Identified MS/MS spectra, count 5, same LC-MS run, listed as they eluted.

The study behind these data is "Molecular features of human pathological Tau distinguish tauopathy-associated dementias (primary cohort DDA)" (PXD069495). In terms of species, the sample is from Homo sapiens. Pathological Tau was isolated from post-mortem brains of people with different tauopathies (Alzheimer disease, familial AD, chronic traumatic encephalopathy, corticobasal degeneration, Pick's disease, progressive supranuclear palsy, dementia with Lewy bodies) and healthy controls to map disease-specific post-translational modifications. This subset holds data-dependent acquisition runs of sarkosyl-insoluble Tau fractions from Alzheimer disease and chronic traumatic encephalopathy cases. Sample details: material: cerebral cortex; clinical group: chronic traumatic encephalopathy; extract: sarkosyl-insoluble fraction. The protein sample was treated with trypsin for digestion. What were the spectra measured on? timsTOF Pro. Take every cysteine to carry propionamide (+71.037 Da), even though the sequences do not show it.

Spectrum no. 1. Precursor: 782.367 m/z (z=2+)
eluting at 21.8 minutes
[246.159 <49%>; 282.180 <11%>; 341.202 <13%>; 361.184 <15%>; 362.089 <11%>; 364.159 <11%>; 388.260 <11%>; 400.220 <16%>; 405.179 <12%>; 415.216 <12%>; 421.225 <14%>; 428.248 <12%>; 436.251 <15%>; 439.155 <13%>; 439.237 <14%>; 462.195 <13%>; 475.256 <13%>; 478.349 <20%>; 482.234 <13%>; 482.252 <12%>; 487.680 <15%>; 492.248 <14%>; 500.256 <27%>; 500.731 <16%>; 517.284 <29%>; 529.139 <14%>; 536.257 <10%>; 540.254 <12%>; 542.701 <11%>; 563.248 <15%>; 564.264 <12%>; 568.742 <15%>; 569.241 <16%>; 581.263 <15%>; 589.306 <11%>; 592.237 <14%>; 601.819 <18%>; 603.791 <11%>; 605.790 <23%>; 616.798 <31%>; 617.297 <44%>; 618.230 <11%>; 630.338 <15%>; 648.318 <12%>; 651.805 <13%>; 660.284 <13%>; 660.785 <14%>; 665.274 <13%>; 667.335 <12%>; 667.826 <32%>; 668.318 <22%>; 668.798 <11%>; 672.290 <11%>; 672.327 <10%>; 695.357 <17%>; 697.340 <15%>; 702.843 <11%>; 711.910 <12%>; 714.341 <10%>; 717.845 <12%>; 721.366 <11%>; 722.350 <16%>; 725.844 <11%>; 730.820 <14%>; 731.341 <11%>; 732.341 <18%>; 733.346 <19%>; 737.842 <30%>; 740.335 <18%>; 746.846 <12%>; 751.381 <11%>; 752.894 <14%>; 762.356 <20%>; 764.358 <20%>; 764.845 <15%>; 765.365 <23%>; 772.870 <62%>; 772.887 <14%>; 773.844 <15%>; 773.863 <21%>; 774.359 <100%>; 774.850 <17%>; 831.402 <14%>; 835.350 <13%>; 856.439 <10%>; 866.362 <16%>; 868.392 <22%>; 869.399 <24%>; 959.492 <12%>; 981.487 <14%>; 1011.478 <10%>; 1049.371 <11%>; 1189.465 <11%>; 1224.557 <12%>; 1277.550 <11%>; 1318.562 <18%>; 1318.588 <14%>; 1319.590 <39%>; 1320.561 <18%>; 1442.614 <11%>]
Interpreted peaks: y2 = 246.159; y3 = 361.184; y4 = 517.284; y9++ = 568.742; y11++ = 668.798; b4 = 428.248; b6 = 731.341; b11 = 1318.562; y4-NH3 = 500.256; y11-H2O = 1318.588; y11-NH3++ = 660.284; prec-NH3++ = 773.844; y9++ isotope = 569.241; y11-NH3++ isotope = 660.785
Best hit: NLLSCENSDRDAR (99%)
Modifications: only the fixed ones; Share of listed intensity explained: 15%; Cleavages seen: 6 of 12; Measured neutral mass: 1562.719 Da

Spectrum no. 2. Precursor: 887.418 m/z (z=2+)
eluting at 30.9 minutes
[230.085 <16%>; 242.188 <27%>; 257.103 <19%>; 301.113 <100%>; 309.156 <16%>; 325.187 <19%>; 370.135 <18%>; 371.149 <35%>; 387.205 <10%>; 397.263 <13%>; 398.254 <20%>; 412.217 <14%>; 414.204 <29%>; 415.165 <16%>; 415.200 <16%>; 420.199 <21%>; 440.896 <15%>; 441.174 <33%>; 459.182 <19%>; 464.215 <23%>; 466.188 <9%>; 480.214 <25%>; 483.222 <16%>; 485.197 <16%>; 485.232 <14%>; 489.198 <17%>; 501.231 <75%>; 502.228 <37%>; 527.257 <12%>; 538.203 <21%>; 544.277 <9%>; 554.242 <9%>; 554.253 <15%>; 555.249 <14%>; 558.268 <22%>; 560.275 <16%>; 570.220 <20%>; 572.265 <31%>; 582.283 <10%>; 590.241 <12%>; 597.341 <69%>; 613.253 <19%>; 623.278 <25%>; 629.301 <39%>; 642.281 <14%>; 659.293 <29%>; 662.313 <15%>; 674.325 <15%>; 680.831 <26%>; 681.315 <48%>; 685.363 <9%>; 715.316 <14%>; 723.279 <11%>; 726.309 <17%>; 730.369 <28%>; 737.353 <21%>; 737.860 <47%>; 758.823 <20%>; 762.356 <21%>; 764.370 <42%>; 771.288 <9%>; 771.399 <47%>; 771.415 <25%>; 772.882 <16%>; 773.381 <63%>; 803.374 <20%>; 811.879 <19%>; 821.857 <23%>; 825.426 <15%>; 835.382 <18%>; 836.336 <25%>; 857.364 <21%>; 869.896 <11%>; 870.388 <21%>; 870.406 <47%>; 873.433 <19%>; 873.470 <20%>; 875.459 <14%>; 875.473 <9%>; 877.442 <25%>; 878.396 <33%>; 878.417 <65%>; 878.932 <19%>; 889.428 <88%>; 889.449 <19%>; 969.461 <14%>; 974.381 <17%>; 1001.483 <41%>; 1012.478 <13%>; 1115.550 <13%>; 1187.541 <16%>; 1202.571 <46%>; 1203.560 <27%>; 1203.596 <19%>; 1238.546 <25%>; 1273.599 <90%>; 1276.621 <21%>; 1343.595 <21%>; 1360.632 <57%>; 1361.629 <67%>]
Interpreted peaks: y3 = 397.263; y5 = 597.341; y7 = 771.399; y9 = 1001.483; y10 = 1115.550; y10++ = 558.268; y11 = 1202.571; y12 = 1273.599; y13 = 1360.632; y13++ = 680.831; y14++ = 737.353; y15++ = 772.882; b3 = 301.113; b4 = 414.204; b5 = 501.231; b6 = 572.265; b7 = 659.293; y2-H2O = 242.188; y13-NH3 = 1343.595; y15-NH3++ = 764.370; b5-H2O = 483.222; b6-H2O = 554.253; b6-NH3 = 555.249; b7-NH3 = 642.281; prec-H2O++ = 878.417; y13 isotope = 1361.629
Best hit: DNALSASNETSSAEHLK (99%)
Modifications: none; Share of listed intensity explained: 39%; Cleavages seen: 10 of 16; Measured neutral mass: 1772.821 Da

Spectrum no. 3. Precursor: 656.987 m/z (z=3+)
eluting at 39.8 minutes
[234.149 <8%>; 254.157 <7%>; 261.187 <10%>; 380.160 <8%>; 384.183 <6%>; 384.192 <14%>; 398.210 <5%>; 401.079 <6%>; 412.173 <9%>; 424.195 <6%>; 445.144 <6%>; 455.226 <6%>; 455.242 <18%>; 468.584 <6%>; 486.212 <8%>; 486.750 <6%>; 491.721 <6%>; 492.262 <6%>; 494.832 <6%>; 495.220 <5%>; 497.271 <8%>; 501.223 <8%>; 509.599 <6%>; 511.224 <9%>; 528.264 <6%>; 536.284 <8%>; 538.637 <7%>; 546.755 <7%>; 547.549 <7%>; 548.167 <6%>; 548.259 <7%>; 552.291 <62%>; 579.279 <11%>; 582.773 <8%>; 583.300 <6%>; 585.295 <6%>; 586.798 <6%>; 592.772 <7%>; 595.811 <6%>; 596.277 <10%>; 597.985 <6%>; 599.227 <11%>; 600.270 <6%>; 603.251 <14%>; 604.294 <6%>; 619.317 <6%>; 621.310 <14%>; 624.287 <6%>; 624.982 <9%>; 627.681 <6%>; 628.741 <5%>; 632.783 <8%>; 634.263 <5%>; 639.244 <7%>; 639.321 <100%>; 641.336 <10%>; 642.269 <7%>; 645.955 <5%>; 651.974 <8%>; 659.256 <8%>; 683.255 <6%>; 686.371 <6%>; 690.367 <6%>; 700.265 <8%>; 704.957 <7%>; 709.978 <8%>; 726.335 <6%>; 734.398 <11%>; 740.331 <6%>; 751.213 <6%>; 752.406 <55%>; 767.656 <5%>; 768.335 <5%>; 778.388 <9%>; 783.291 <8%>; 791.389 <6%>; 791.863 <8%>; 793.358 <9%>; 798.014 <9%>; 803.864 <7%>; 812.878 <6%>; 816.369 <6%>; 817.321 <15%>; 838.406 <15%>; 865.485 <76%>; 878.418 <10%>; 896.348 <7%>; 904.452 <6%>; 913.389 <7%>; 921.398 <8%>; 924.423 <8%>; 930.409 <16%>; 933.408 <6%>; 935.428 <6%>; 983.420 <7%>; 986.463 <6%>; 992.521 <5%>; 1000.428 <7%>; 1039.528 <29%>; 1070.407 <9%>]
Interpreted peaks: y4 = 398.210; y5 = 455.242; y6 = 552.291; y7 = 639.321; y8 = 752.406; y9 = 865.485; y10 = 1039.528; y17++ = 878.418; y18++ = 935.428; b8 = 817.321; b9 = 930.409; y7-H2O = 621.310; y8-H2O = 734.398; y16-NH3++ = 812.878; b5-H2O = 424.195; b6-NH3 = 599.227; b9-NH3 = 913.389
Best hit: VNNGGCSNLCLLSPGGGHK (99%)
Modifications: only the fixed ones; Share of listed intensity explained: 43%; Cleavages seen: 10 of 18; Measured neutral mass: 1967.939 Da

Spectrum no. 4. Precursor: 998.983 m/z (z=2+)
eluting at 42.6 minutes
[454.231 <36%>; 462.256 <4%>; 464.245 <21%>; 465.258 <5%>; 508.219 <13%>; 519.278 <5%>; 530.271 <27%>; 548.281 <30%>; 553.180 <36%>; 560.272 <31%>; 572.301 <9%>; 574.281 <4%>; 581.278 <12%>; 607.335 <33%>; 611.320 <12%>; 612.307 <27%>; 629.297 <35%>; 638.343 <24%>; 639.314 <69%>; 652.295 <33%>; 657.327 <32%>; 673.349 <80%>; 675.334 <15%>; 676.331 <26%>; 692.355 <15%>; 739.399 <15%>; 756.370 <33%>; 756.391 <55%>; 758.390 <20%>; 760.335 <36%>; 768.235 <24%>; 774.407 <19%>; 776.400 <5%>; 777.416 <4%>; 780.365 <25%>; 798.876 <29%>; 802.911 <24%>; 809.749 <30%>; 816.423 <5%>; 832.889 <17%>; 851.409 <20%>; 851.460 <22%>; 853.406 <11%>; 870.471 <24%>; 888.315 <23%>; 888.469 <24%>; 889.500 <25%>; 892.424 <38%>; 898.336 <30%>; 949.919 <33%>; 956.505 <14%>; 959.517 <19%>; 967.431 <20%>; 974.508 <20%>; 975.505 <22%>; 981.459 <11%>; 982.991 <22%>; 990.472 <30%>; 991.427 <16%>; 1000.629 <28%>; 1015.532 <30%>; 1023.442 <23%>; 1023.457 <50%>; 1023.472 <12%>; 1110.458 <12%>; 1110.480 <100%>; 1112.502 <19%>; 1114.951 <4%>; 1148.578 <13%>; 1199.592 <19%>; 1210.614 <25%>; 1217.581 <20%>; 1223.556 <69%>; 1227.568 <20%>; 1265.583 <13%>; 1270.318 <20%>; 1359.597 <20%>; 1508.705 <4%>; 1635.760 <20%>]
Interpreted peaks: y4 = 464.245; y7 = 780.365; y8 = 851.409; y10 = 1023.457; y11 = 1110.480; y12 = 1223.556; b7 = 675.334; b8 = 774.407; b10 = 974.508; b13 = 1217.581; y17-NH3++ = 832.889; b7-H2O = 657.327; b8-H2O = 756.391; b9-NH3 = 870.471; b10-H2O = 956.505; b13-H2O = 1199.592; prec-NH3++ = 990.472; b10 isotope = 975.505
Best hit: TLTSSGQVISGDACAATSTR (90%)
Modifications: only the fixed ones; Share of listed intensity explained: 30%; Cleavages seen: 7 of 19; Measured neutral mass: 1995.951 Da

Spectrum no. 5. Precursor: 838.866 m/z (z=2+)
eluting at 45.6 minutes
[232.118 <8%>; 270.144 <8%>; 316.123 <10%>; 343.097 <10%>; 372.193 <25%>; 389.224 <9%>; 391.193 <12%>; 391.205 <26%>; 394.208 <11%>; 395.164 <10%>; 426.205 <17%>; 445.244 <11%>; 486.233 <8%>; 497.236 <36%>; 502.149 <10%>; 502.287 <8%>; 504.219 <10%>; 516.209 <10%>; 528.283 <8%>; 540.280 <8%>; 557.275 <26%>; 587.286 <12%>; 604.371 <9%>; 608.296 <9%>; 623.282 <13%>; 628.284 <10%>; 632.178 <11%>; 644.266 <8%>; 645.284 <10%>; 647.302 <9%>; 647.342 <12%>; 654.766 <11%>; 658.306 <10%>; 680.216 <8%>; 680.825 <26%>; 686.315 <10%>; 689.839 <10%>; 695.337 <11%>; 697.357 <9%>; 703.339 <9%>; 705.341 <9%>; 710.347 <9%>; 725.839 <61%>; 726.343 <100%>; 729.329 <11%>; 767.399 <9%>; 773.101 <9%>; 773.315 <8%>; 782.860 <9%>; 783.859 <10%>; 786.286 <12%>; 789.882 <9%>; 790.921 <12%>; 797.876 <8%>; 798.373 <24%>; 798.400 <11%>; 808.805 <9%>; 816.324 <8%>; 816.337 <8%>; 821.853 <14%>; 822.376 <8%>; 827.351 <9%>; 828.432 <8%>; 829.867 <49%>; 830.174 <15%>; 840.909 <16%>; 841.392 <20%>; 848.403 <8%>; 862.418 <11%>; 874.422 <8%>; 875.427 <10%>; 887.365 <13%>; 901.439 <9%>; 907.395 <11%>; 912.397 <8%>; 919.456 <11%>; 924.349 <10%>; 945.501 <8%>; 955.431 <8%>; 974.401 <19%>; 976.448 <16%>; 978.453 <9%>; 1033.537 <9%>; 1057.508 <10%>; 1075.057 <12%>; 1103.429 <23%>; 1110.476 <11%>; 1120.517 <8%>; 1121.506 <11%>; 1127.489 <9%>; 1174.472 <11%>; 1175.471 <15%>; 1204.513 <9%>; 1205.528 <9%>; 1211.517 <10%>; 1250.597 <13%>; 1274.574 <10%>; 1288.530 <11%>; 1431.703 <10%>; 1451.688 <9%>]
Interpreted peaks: y3 = 391.205; y6 = 816.324; y7 = 887.365; y8 = 974.401; y9 = 1103.429; y10 = 1174.472; y11 = 1288.530; b3 = 389.224; b6 = 703.339; y10-CH4SO = 1110.476; b3-NH3 = 372.193; b4-NH3 = 486.233; b5-NH3 = 557.275; b6-NH3 = 686.315; prec-H2O++ = 829.867; y10 isotope = 1175.471
Best hit: QFLNAESAYM(ox)DPM(ox)K (99%)
Modifications: oxidation on M10 and oxidation on M13; Share of listed intensity explained: 21%; Cleavages seen: 7 of 13; Measured neutral mass: 1675.717 Da